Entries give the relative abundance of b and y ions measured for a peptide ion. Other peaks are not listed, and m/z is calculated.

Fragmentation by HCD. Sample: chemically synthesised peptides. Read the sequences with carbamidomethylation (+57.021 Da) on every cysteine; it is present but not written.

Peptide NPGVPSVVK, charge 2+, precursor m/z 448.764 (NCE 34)
m=147.113 i=24 (y1), m=212.103 i=18 (b2), m=246.181 i=16 (y2), m=265.171 i=3 (y5^2+), m=269.124 i=10 (b3), m=345.250 i=4 (y3), m=368.193 i=3 (b4), m=391.742 i=30 (y8^2+), m=432.282 i=3 (y4), m=529.334 i=100 (y5)
m=628.403 i=10 (y6), m=685.424 i=27 (y7), m=782.477 i=3 (y8)

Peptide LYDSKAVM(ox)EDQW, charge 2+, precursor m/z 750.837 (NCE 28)
m=205.097 i=100 (y1), m=277.155 i=90 (b2), m=333.156 i=38 (y2), m=392.182 i=41 (b3), m=448.183 i=8 (y3), m=462.728 i=5 (b8^2+), m=479.214 i=15 (b4), m=527.250 i=6 (b9^2+), m=555.250 i=1 (y9^2+), m=577.225 i=6 (y4)
m=584.763 i=26 (b10^2+), m=607.309 i=18 (b5), m=648.792 i=8 (b11^2+), m=678.346 i=34 (b6), m=694.295 i=2 (y11^2+), m=724.261 i=16 (y5), m=777.414 i=49 (b7), m=823.329 i=3 (y6), m=894.366 i=3 (y7), m=924.450 i=24 (b8)
m=1022.461 i=6 (y8), m=1053.492 i=15 (b9), m=1109.493 i=13 (y9), m=1168.519 i=43 (b10), m=1224.520 i=37 (y10), m=1296.578 i=31 (b11), m=1387.583 i=7 (y11)

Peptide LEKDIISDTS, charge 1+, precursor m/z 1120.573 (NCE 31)
m=371.229 i=13 (b3), m=486.256 i=87 (b4), m=599.340 i=100 (b5), m=712.424 i=51 (b6), m=799.456 i=13 (b7), m=878.447 i=17 (y8), m=914.483 i=21 (b8), m=1015.531 i=13 (b9)

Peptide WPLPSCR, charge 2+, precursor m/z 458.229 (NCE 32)
m=175.119 i=5 (y1), m=260.121 i=9 (y4^2+), m=284.139 i=5 (b2), m=316.663 i=2 (y5^2+), m=335.150 i=1 (y2), m=365.189 i=5 (y6^2+), m=397.223 i=10 (b3), m=422.182 i=4 (y3), m=519.234 i=100 (y4), m=632.318 i=27 (y5)
m=729.371 i=77 (y6)

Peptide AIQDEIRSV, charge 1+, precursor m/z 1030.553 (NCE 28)
m=313.187 i=8 (b3), m=361.219 i=8 (y3), m=428.214 i=7 (b4), m=474.303 i=59 (y4), m=557.257 i=32 (b5), m=603.346 i=100 (y5), m=670.341 i=11 (b6), m=718.373 i=7 (y6), m=826.442 i=39 (b7), m=846.432 i=4 (y7)
m=913.474 i=16 (b8)

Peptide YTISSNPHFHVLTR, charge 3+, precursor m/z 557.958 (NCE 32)
m=175.119 i=9 (y1), m=265.118 i=26 (b2), m=276.167 i=3 (y2), m=313.193 i=1 (y5^2+), m=389.251 i=8 (y3), m=455.256 i=17 (y7^2+), m=488.319 i=9 (y4), m=503.783 i=59 (y8^2+), m=560.804 i=6 (y9^2+), m=604.320 i=27 (y10^2+)
m=625.378 i=27 (y5), m=642.312 i=1 (b11^2+), m=647.836 i=100 (y11^2+), m=704.378 i=80 (y12^2+), m=754.902 i=31 (y13^2+), m=772.446 i=31 (y6), m=909.505 i=12 (y7), m=1006.558 i=29 (y8), m=1120.601 i=4 (y9), m=1207.633 i=2 (y10)
m=1294.665 i=2 (y11)

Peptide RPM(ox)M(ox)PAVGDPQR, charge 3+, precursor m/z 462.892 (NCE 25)
m=175.119 i=4 (y1), m=200.619 i=5 (y3^2+), m=201.102 i=5 (b3^2+), m=254.161 i=9 (b2), m=258.132 i=2 (y4^2+), m=274.620 i=85 (b4^2+), m=323.146 i=40 (b5^2+), m=336.177 i=3 (y6^2+), m=358.665 i=46 (b6^2+), m=400.230 i=74 (y3)
m=401.197 i=15 (b3), m=408.199 i=15 (b7^2+), m=420.222 i=7 (y8^2+), m=436.710 i=3 (b8^2+), m=515.257 i=8 (y4), m=548.232 i=76 (b4), m=572.279 i=100 (y5), m=671.347 i=96 (y6), m=716.322 i=36 (b6), m=742.384 i=5 (y7)
m=815.390 i=3 (b7), m=839.437 i=8 (y8)